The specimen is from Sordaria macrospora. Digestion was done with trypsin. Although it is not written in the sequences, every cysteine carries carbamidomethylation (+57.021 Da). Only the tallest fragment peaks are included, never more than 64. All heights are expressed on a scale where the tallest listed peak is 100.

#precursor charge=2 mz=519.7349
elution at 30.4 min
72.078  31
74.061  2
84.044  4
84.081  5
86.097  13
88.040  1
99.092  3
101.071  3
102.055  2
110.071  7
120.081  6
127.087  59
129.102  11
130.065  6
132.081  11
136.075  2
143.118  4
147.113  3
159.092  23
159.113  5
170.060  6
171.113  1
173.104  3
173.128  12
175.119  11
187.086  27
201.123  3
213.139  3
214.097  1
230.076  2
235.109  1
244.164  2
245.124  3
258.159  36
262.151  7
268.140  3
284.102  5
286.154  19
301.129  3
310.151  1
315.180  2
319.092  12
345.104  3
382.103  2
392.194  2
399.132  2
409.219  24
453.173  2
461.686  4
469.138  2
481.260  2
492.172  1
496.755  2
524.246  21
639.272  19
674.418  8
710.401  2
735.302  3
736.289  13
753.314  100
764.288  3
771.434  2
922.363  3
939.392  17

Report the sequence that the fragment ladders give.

The precursor is at m/z 519.7349, its charge is 2+, and its neutral mass is 1037.455 Da.

Starting from water plus a proton (19.018), the y series reads from the C-terminus:
y1 175.119: +156.101 = R
y2 262.151: +87.032 = S
y3 409.219: +147.068 = F
y4 524.246: +115.027 = D
y5 639.272: +115.026 = D
y6 753.314: +114.042 = N
y7 939.392: +186.078 = W
Between the last y ion and the whole peptide (MH+): 99.07 = V

The peptide matched here is VWNDDFSR; its mass is calculated as 1037.457 Da.

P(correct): 99%
Ion assignments: 753.31 y6, 258.16 a2, 409.22 y3, 159.09 imm(W), 524.25 y4, 286.15 b2, 639.27 y5, 939.39 y7, 736.29 y6-NH3, 175.12 y1, 262.15 y2, 120.08 imm(F), 461.69 y7-NH3(2+), 345.10 int(NDD), 245.12 y2-NH3, 735.30 y6-H2O, 301.13 int(WN), 922.36 y7-NH3, 230.08 int(ND), 392.19 y3-NH3, 88.04 imm(D), 492.17 int(NDDF), 235.11 int(FS)